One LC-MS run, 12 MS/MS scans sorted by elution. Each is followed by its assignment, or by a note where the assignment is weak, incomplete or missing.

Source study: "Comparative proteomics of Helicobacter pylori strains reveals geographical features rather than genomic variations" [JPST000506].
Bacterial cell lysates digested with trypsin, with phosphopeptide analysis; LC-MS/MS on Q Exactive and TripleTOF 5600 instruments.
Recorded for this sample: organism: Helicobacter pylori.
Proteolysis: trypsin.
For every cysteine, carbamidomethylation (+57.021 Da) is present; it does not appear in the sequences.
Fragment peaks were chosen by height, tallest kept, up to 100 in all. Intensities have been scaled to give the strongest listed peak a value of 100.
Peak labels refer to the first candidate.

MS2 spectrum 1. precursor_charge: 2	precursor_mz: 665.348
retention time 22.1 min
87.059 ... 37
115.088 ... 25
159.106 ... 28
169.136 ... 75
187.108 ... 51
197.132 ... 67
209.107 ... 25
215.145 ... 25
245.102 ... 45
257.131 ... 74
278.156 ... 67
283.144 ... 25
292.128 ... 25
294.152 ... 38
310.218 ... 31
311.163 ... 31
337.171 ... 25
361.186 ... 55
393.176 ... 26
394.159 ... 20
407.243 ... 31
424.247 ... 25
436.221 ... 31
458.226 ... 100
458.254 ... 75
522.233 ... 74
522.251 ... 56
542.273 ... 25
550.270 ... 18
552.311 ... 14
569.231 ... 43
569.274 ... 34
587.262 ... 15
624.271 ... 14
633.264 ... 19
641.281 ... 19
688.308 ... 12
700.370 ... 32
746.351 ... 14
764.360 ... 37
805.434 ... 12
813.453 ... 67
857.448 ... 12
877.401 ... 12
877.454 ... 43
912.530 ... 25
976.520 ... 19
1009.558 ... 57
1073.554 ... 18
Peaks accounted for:
115.088	a2
257.131	b3
278.156	y2
283.144	internal-ANP
361.186	y3-CH4SO
436.221	b5-NH3
522.233	y4
633.264	y5-H2O
700.370	y6-CH4SO
746.351	y6-H2O
764.360	y6
813.453	y7-CH4SO
877.454	y7
912.530	y8-CH4SO
976.520	y8
1073.554	y9
Potential peptides: {"AANPVLLEPM(+15.99)MK": 0.60, "AANPVLLEPMM(+15.99)K": 0.40}
The peaks do not settle the modification site.
Measured neutral mass: 1328.681 Da

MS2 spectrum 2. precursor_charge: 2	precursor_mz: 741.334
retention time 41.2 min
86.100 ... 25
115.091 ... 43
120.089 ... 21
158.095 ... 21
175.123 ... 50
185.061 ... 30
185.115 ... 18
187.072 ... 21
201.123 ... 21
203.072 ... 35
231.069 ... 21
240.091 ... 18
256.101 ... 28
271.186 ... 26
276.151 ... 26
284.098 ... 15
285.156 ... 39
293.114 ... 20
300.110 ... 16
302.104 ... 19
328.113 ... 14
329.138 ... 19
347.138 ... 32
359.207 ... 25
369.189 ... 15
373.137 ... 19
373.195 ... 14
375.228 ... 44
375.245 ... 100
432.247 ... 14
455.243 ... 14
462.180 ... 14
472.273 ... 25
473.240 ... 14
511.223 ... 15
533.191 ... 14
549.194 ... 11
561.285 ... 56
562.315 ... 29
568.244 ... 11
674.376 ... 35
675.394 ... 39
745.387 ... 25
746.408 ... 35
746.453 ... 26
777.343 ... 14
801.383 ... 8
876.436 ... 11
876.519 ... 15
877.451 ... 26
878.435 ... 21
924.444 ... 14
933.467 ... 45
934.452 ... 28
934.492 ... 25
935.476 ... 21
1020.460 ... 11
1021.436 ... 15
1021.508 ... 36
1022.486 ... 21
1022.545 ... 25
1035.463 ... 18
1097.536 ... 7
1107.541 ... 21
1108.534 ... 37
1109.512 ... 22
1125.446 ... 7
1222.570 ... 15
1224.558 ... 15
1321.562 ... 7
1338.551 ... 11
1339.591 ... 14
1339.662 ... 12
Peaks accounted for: none
Potential peptides: not identified
Measured neutral mass: 1480.653 Da

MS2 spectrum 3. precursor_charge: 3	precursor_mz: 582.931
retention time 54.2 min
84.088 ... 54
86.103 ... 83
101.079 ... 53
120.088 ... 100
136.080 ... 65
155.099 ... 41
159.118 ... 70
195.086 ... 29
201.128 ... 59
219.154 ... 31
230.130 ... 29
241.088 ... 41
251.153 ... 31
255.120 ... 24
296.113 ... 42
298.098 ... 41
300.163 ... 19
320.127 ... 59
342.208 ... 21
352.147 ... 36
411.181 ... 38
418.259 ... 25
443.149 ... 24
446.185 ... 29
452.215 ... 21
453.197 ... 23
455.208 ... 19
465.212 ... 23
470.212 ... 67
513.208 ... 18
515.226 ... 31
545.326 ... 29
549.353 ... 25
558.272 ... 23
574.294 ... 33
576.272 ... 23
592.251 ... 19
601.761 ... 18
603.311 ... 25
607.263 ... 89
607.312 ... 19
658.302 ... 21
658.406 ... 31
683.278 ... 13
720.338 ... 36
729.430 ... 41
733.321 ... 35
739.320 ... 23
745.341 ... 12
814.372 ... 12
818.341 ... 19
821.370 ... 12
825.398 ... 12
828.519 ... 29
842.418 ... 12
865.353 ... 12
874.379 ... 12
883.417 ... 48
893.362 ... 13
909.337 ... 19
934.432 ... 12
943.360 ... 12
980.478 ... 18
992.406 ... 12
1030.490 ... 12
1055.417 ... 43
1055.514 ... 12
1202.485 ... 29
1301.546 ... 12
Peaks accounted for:
446.185	b4
453.197	y3-NH3
470.212	y3
601.761	y9(2+)
607.263	y4
720.338	y5
814.372	y13-H2O(2+)
883.417	y6
1055.417	y8
1202.485	y9
1301.546	y10
Potential peptides: {"TSQEVFGDYIHCYK": 0.90}
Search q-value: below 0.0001
Measured neutral mass: 1745.771 Da

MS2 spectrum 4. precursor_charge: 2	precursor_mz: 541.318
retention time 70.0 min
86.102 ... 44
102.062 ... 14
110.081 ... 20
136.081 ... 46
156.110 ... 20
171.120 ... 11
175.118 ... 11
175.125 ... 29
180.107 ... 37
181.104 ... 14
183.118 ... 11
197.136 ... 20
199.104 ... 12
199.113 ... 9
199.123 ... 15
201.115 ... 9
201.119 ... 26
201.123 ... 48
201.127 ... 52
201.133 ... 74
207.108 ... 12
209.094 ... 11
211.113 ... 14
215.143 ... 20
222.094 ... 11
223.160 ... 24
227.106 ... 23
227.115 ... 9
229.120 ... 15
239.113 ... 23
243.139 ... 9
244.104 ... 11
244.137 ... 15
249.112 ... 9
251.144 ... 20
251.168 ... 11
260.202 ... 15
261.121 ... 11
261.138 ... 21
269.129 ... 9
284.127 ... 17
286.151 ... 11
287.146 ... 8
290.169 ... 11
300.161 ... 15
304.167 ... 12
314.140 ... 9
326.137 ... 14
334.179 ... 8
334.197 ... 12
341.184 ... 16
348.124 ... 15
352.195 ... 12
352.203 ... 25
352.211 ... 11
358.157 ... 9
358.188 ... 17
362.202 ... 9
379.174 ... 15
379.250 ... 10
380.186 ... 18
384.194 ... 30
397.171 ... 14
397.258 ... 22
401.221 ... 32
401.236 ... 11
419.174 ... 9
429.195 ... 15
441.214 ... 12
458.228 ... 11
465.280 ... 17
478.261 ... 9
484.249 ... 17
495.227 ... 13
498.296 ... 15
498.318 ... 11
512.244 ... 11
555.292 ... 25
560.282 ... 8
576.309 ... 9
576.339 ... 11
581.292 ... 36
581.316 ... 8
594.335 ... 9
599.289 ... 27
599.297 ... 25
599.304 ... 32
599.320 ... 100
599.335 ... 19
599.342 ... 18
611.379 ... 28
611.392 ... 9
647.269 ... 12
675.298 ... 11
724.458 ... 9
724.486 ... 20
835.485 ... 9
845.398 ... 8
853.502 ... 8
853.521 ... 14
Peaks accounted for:
201.123	a2
211.113	b2-H2O
229.120	b2
260.202	y2
358.157	b3
379.250	y3-H2O
397.258	y3
498.296	y4
611.392	y5
724.458	y6
835.485	y7-H2O
853.521	y7
Potential peptides: {"DIELLTHLK": 0.90}
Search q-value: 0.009
Measured neutral mass: 1080.621 Da
Apparently also in the isolation window: LM(+15.99)AEVDAYIPTPER, 3+, precursor 540.94. Ions: y1 175.118, y2 304.167, y3 401.221, b5 560.282, y5 599.320, b6 675.298

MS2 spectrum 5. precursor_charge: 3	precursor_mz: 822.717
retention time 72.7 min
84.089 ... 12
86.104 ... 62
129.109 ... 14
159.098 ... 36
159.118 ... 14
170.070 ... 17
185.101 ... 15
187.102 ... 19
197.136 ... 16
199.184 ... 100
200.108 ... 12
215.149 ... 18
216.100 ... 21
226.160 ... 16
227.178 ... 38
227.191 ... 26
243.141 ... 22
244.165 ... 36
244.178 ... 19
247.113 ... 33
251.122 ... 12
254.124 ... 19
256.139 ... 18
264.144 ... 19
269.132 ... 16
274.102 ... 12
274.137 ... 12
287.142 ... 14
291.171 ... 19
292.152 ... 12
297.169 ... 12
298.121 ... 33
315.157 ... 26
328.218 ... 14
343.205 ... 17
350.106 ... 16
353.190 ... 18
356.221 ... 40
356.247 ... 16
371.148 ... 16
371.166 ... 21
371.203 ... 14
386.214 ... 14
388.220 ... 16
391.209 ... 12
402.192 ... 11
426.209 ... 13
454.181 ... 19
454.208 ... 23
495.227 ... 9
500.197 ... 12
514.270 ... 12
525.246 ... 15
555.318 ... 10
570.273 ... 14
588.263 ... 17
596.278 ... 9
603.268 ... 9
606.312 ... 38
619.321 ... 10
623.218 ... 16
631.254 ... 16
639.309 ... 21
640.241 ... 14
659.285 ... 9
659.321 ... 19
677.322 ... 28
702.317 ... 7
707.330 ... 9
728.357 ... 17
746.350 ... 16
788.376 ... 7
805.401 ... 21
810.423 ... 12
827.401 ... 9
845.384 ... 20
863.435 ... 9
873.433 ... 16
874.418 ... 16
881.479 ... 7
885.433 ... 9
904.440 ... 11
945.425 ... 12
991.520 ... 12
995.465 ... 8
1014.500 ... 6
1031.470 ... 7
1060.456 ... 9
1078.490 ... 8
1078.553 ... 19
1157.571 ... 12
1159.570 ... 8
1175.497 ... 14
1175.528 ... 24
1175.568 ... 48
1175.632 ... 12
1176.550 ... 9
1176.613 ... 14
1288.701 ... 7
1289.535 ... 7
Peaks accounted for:
226.160	y2-H2O
244.165	y2
264.144	a2
391.209	b3
555.318	y5-CH4SO
588.263	b5-H2O
606.312	b5
619.321	y5
659.321	b6-H2O
677.322	b6
746.350	b7-H2O
845.384	b8-H2O
863.435	b8
874.418	y8
881.479	y9-CH4SO
1031.470	b9-H2O
1060.456	y10
1159.570	b10-H2O
Potential peptides: {"QYVSQASVWQASADAPASDM(+15.99)IPK": 0.90}
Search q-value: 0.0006
Measured neutral mass: 2465.129 Da

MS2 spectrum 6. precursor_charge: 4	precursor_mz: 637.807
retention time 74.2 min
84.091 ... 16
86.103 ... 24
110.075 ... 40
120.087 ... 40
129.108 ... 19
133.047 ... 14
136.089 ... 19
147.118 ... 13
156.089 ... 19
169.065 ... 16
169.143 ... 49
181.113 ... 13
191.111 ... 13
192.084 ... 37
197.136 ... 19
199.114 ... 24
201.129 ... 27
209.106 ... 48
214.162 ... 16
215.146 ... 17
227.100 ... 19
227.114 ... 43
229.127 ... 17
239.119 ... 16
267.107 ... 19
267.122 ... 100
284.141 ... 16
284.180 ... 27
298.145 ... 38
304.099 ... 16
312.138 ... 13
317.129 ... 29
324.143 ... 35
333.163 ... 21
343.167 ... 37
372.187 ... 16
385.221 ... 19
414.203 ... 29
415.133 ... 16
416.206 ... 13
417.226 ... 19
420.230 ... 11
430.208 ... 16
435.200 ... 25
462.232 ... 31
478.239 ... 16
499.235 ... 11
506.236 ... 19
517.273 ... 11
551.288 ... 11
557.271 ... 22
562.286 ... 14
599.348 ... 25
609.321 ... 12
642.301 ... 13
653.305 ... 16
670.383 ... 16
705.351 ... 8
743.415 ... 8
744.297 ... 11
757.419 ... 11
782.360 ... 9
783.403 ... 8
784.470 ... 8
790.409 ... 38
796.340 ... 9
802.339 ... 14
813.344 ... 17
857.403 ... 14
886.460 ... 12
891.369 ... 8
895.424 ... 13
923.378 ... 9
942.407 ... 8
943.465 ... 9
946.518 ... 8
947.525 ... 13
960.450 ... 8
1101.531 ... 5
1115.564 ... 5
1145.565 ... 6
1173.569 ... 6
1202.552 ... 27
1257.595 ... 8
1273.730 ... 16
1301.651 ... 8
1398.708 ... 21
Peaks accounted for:
147.118	y1
214.162	a2
284.180	y2
372.187	b3-NH3
385.221	y3
517.273	b4
557.271	b5-NH3
599.348	y5
670.383	y6
705.351	b6
757.419	y7
802.339	b7-H2O
886.460	y8
891.369	b8
943.465	y9
1145.565	y11
1202.552	y12
1301.651	y13
1398.708	y14
Potential peptides: {"QIFQGMDACVPVGTTGESATLTHK": 0.99}
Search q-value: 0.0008
Measured neutral mass: 2547.199 Da

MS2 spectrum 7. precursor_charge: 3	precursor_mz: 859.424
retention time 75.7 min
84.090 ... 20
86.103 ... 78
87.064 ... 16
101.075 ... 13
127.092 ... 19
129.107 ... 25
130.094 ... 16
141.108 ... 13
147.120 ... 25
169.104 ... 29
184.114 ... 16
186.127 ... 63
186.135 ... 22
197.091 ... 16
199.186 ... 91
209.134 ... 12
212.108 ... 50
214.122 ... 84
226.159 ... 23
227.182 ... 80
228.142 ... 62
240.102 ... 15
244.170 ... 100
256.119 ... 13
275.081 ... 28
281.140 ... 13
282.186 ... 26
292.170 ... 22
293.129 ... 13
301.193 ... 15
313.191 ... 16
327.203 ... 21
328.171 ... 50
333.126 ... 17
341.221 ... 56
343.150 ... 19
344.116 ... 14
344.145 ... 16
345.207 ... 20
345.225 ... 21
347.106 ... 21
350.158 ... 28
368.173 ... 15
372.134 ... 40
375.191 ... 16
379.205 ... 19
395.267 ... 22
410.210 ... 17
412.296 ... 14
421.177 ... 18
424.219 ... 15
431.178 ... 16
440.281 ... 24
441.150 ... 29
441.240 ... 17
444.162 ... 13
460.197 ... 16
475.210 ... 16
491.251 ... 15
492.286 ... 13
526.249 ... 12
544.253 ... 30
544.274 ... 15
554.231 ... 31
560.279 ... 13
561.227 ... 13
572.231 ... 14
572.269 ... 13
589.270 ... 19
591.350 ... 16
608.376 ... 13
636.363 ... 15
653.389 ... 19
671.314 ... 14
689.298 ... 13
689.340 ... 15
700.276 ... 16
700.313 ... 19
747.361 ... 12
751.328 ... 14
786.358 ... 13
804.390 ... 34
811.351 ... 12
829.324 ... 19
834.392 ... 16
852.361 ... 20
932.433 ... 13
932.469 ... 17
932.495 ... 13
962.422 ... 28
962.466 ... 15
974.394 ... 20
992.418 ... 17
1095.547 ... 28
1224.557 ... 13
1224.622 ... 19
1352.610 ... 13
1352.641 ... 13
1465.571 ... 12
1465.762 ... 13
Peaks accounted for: none
Potential peptides: no reliable match
Measured neutral mass: 2575.250 Da

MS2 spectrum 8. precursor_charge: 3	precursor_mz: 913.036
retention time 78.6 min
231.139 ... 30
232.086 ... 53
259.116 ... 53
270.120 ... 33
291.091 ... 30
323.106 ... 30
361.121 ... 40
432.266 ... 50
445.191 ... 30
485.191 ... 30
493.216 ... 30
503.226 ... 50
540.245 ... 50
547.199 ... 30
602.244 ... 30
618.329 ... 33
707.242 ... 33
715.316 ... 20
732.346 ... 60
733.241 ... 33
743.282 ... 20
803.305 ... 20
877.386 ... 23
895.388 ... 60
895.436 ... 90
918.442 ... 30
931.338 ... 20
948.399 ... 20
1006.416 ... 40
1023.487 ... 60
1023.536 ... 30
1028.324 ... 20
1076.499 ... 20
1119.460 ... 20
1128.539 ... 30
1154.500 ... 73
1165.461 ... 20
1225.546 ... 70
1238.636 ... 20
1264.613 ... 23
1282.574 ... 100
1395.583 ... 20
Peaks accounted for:
361.121	b3
432.266	y4
503.226	y9-H2O(2+)
618.329	y6
715.316	y7-NH3
732.346	y7
733.241	b6-NH3
743.282	b7-CH4SO
877.386	y8-H2O
895.436	y8
1023.487	y9
1154.500	y10
1225.546	y11
1264.613	y12-H2O
1282.574	y12
Potential peptides: {"ACEM(+15.99)QNGGGCFNLGAMQYNGEGVTR": 0.90}
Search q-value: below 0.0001
Measured neutral mass: 2736.086 Da

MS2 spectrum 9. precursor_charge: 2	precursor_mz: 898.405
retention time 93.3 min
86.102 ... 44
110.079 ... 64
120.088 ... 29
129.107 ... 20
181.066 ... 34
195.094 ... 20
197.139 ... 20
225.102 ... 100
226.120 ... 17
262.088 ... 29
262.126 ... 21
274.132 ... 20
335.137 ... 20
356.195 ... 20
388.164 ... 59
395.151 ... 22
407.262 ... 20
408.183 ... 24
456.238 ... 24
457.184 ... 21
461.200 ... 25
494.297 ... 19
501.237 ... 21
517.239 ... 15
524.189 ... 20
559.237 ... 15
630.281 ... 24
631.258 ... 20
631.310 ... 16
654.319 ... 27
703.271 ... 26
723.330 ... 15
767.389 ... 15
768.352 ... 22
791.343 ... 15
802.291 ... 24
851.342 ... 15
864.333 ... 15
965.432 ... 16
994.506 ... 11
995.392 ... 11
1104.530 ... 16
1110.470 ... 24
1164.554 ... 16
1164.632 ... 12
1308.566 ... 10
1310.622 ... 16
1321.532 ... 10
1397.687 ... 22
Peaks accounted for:
262.088	b2
407.262	y3
494.297	y4
767.389	y6
802.291	b7
965.432	b9-CH4SO
994.506	y8
1310.622	y11
1397.687	y12
Potential peptides: {"NM(+15.99)HSGMQLNCLSFLK": 0.90}
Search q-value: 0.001
Measured neutral mass: 1794.795 Da

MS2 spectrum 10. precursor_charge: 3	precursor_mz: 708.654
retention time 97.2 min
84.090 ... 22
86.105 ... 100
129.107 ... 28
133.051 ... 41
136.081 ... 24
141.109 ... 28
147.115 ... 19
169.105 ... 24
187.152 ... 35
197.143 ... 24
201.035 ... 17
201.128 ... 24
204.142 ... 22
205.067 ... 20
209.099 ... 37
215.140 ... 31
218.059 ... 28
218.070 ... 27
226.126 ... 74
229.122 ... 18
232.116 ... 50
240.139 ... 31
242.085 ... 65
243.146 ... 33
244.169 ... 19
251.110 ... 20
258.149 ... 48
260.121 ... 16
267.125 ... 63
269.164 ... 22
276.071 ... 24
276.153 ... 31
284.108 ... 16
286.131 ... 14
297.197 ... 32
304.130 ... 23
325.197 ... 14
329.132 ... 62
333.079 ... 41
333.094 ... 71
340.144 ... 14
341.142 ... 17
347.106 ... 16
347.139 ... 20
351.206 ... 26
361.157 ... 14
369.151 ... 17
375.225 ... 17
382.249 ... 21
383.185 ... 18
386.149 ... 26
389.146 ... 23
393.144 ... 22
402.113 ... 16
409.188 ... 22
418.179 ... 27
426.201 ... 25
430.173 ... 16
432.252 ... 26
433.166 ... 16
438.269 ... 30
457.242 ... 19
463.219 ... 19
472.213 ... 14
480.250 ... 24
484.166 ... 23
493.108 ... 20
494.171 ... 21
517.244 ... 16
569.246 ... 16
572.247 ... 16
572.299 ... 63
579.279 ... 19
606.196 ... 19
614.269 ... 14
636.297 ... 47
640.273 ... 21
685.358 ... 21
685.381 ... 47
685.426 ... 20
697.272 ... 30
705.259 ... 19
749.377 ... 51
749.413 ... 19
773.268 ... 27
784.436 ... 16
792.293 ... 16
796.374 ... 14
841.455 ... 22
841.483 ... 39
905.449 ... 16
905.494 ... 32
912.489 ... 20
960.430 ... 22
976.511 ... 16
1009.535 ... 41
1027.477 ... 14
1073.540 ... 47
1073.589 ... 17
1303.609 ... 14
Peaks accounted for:
147.115	y1
218.059	b2
258.149	y2-H2O
276.153	y2
333.079	b3
375.225	y3
432.252	y4
480.250	y10-NH3(2+)
572.299	y6-CH4SO
579.279	y5
606.196	b5
636.297	y6
685.381	y7-CH4SO
705.259	b6
749.377	y7
792.293	b7
841.483	y9-CH4SO
905.494	y9
976.511	y10
1073.589	y11
Potential peptides: {"GCDICVSVCPAGVLGM(+15.99)GVEK": 0.99}
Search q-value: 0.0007
Measured neutral mass: 2122.940 Da

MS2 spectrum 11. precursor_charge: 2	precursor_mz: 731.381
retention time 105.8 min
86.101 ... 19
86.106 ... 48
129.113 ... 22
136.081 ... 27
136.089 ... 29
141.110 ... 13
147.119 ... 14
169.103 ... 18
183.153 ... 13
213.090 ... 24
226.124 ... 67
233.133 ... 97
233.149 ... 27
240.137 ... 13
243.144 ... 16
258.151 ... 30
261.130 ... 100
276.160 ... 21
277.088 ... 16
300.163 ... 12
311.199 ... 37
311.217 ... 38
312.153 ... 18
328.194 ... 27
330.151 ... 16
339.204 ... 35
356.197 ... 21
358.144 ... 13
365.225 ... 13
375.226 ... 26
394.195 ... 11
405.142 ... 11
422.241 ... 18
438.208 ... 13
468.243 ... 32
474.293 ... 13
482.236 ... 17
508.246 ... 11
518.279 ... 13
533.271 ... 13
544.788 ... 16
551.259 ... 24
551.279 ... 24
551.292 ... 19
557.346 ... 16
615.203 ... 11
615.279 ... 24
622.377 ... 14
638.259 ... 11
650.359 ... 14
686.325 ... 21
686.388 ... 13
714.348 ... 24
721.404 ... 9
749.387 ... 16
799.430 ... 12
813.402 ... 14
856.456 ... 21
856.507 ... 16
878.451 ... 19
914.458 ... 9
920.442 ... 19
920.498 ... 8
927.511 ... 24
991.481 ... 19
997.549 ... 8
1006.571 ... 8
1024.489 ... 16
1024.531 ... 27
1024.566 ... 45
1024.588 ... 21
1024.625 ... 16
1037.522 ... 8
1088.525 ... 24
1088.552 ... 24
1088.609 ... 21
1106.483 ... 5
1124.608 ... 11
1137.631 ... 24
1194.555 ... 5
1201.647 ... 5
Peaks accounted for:
136.081	a1
226.124	internal-PAG
233.133	a2
258.151	y2-H2O
261.130	b2
276.160	y2
339.204	internal-IPAG
356.197	b3-H2O
375.226	y3
468.243	internal-PAGIE
474.293	y4
544.788	y10(2+)
615.279	internal-PAGIEM(+15.99)
920.498	y8
927.511	y9-CH4SO
991.481	y9
1024.566	y10-CH4SO
1088.552	y10
1201.647	y11
Potential peptides: {"YPIPAGIEM(+15.99)VVEK": 0.99}
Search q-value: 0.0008
Measured neutral mass: 1460.747 Da

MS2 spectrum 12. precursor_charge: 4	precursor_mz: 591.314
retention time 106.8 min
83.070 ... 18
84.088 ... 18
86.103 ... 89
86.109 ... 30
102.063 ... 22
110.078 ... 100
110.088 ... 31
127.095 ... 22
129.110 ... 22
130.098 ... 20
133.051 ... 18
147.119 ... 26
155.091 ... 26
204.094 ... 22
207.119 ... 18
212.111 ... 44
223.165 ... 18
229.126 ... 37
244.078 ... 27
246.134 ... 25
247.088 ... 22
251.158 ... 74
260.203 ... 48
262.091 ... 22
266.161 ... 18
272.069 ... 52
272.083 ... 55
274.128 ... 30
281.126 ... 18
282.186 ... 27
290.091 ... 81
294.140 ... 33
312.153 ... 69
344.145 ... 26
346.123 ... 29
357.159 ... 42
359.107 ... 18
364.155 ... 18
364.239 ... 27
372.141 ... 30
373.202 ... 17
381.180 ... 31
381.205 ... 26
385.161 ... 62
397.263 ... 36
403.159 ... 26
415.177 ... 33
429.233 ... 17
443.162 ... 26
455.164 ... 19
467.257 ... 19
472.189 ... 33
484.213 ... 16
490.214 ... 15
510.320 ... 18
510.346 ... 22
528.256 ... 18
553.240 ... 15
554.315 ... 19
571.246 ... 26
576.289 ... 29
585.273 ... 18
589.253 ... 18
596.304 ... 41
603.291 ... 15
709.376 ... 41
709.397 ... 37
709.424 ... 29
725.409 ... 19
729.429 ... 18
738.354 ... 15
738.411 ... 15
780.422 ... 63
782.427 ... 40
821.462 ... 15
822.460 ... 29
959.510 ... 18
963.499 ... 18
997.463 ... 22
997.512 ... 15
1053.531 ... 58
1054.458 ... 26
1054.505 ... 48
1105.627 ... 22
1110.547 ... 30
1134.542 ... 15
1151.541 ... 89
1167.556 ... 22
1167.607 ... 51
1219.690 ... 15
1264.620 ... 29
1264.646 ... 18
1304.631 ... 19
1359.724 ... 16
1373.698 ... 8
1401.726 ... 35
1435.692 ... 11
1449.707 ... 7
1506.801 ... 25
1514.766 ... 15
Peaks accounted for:
147.119	y1
260.203	y2
262.091	a2
272.069	b2-H2O
290.091	b2
385.161	b3-H2O
397.263	y3
403.159	b3
484.213	b4-H2O
510.346	y4
554.315	y16(3+)
571.246	b5-H2O
589.253	b5
725.409	y13(2+)
782.427	y15(2+)
821.462	y7
822.460	y16-NH3(2+)
1105.627	y10
1506.801	y14
Potential peptides: {"ECLVSLPGGCAIGARPVDLHLK": 0.99}
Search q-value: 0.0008
Measured neutral mass: 2361.227 Da